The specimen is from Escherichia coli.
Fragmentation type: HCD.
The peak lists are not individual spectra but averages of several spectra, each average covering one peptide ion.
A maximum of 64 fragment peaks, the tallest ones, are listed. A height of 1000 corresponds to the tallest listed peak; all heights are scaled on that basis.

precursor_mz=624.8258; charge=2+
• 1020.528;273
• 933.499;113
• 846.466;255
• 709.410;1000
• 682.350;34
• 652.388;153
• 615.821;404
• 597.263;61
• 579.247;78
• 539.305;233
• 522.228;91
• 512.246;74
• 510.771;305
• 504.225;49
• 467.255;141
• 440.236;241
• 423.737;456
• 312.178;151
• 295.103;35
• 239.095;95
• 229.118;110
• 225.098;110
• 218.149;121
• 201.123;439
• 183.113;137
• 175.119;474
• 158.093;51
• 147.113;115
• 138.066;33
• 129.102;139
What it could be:
1) EVSSHGLVQHR (prob. 0.99)
Modified residues: none
Formula: C52H85N19O17
Calculated monoisotopic mass: 1247.6371 Da
Matched intensity: 86%
Bond coverage: 9 of 10
Protein: UDP-N-acetylmuramoyl-L-alanyl-D-glutamate--2,6-diaminopimelate ligase (murE, P22188)
Stretches of unproven order: E1-V2
Explained peaks:
• 1020.528;273 <y9>
• 933.499;113 <y8>
• 846.466;255 <y7>
• 709.410;1000 <y6>
• 682.350;34 <n/a>
• 652.388;153 <y5>
• 615.821;404 <p-H2O 2+>
• 597.263;61 <b6>
• 579.247;78 <b6-H2O>
• 539.305;233 <y4>
• 522.228;91 <b5-H2O>
• 512.246;74 <n/a>
• 510.771;305 <y9 2+>
• 504.225;49 <n/a>
• 467.255;141 <y8 2+>
• 440.236;241 <y3>
• 423.737;456 <y7 2+>
• 312.178;151 <y2>
• 295.103;35 <n/a>
• 239.095;95 <n/a>
• 229.118;110 <b2>
• 225.098;110 <internal SH>
• 218.149;121 <n/a>
• 201.123;439 <a2>
• 183.113;137 <n/a>
• 175.119;474 <y1>
• 158.093;51 <y1-NH3>
• 147.113;115 <n/a>
• 138.066;33 <n/a>
• 129.102;139 <n/a>